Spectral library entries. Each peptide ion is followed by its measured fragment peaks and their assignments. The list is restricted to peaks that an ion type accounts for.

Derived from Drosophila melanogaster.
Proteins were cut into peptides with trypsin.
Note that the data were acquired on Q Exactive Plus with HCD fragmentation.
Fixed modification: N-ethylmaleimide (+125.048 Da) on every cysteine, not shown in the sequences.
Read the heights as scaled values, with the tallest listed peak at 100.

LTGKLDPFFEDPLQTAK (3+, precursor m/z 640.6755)
147.113 11 y1
159.076 7 int(TG)
183.149 6 int(PL-CO)
186.124 7 int(GK)
187.144 25 a2
197.129 5 b2-H2O
211.144 5 int(PL)
213.087 5 int(DP)
215.139 20 b2
217.134 11 int(PF-CO)
218.150 7 y2
245.129 8 int(PF)
249.124 5 int(FE-CO)
277.118 12 int(FE)
319.198 20 y3
329.200 26 y6++
339.203 11 int(PLQ)
363.213 6 b7++
386.713 5 y7++
392.146 8 int(FED)
414.235 9 int(GKLD)
430.230 6 y4-NH3
447.257 15 y4
454.229 4 int(DPLQ)
510.283 6 b9++
511.288 6 int(PLQTA)
560.341 9 y5
610.357 6 b6-H2O
628.367 24 b6
636.267 6 int(PFFED)
657.393 100 y6
725.420 18 b7
772.420 40 y7
872.487 65 b8
883.453 6 y8-H2O
901.463 37 y8
1019.555 10 b9
1048.533 36 y9
1292.655 13 y11
Estimated confidence: secure

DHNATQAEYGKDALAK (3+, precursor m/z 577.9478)
129.102 56 y1-H2O
130.086 19 y1-NH3
136.075 34 imm Y
147.113 39 y1
157.133 11 int(AL-CO)
158.092 9 int(NA-CO)
185.128 11 int(AL)
186.088 12 int(NA)
218.150 18 y2
225.098 26 a2
253.093 100 b2
325.138 12 b6-H2O++
367.136 19 b3
369.663 9 b7++
402.271 14 y4
433.244 32 y8++
438.175 12 b4
517.300 16 y5
521.210 17 b5-H2O
533.285 10 y10++
539.606 13 y15+++
571.945 36 precursor-H2O+++
572.275 61 precursor-NH3+++
597.312 10 y11++
647.837 14 y12++
648.338 17 y12++ iso1
649.271 15 b6-H2O
667.279 21 b6
683.355 24 y13++
702.416 53 y7
731.372 11 y14-H2O++
738.318 22 b7
740.375 57 y14++
865.479 45 y8
867.359 18 b8
994.519 16 y9
1030.422 10 b9
1065.563 20 y10
Estimated confidence: secure

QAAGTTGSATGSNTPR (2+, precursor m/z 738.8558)
172.108 19 a2
200.103 22 b2
254.113 15 b3-NH3
271.140 15 b3
272.172 12 y2
328.161 3 b4
373.219 4 y3
412.182 6 b5-NH3
429.209 5 b5
512.248 4 b6-H2O
515.748 4 y11-H2O++
630.303 4 y14-H2O++
631.315 18 y6
639.308 5 y14++
729.850 100 precursor-H2O++
732.363 24 y7
803.401 18 y8
890.436 16 y9
947.454 41 y10
1048.499 36 y11
1149.548 11 y12
1206.571 27 y13
1277.608 21 y14
Estimated confidence: secure

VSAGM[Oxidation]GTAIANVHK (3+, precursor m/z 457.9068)
110.072 62 imm H
129.102 100 y1-H2O
130.086 28 y1-NH3
147.113 52 y1
159.113 38 a2
169.097 13 b2-H2O
187.108 39 b2
216.098 19 int(SAG)
240.135 12 b3-H2O
284.172 25 y2
422.217 14 int(ANVH)
497.283 12 y4
557.788 19 y11++
568.319 47 y5
593.307 10 y12++
636.824 20 y13++
681.403 37 y6
752.442 29 y7
910.509 30 y9
Estimated confidence: secure

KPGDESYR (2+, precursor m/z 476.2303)
70.066 18 imm P
84.045 5 imm E-H2O
84.081 100 imm K-NH3
101.108 12 a1
136.076 7 imm Y
175.119 20 y1
226.155 8 b2
412.182 44 y7++
467.225 24 precursor-H2O++
467.718 17 precursor-NH3++
554.254 4 y4
726.304 12 y6
823.358 54 y7
Estimated confidence: probable

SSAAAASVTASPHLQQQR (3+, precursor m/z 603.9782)
143.082 16 int(AA)
147.077 16 a2
157.061 26 b2-H2O
175.072 16 b2
175.119 15 y1
214.119 12 int(AAA)
228.098 60 b3-H2O
240.135 10 int(ASV-H2O)
246.109 46 b3
258.145 14 int(ASV)
299.135 14 b4-H2O
317.145 22 b4
370.173 12 b5-H2O
388.183 15 b5
405.222 15 y6++
453.749 38 y7++
497.264 19 y8++
532.783 11 y9++
559.296 18 y4
583.308 51 y10++
632.842 28 y11++
667.353 13 y12-H2O++
672.380 17 y5
676.359 78 y12++
702.870 11 y13-H2O++
711.876 100 y13++
738.390 11 y14-H2O++
747.395 72 y14++
782.914 30 y15++
809.439 9 y6
818.430 15 y16++
906.491 77 y7
993.523 35 y8
1064.558 19 y9
1165.608 25 y10
Estimated confidence: secure